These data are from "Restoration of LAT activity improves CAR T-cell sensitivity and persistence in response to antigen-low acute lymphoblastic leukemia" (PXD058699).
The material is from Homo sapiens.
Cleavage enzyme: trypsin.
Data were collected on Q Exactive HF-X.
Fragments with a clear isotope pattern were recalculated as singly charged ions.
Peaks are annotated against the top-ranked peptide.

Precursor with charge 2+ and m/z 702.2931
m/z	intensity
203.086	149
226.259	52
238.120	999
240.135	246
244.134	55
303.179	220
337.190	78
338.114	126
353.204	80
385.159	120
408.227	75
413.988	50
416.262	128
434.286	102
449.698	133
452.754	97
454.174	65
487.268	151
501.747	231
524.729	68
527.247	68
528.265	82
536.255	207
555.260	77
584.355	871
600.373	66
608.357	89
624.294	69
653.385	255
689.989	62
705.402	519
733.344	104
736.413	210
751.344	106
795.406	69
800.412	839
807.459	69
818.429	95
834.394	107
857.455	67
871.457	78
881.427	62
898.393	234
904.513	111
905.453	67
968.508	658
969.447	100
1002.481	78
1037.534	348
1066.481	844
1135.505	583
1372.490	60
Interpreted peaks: y2 (303.179); y3 (416.262); y5 (584.355); y6 (751.344); y7 (898.393); y7 2+ (449.698); y9 (1066.481); b3 (338.114); y6-H3PO4 (653.385); y6-H2O (733.344); y7-H3PO4 (800.412); y7-CH4SO (834.394); y8-H3PO4 (871.457); y9-H3PO4 (968.508); y9-CH4SO (1002.481); y10-H3PO4 (1135.505); b3-H3PO4 (240.135); b4-H3PO4 (337.190); b5-H3PO4 (408.227); b6-H3PO4 (555.260)
Rank 1: GLS[Phospho]PAM[Oxidation]S[Phospho]PALQR
Chance of being right: 0.99
Lower-ranked matches: none found
Modifications: phosphorylation on S3, oxidation on M6 and phosphorylation on S7
Chemical formula: C52H92N16O23P2S
Calculated mass: 1402.5717 Da
Error: -0.1 ppm
Matched intensity: 56%
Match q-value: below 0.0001
Source protein: Splicing factor ESS-2 homolog (ESS2, Q96DF8)
Residues: 389-400
Observed mass: 1402.572 Da
Stretches of unproven order: G1-S3, P4-A5, P8-A9, Q11-R12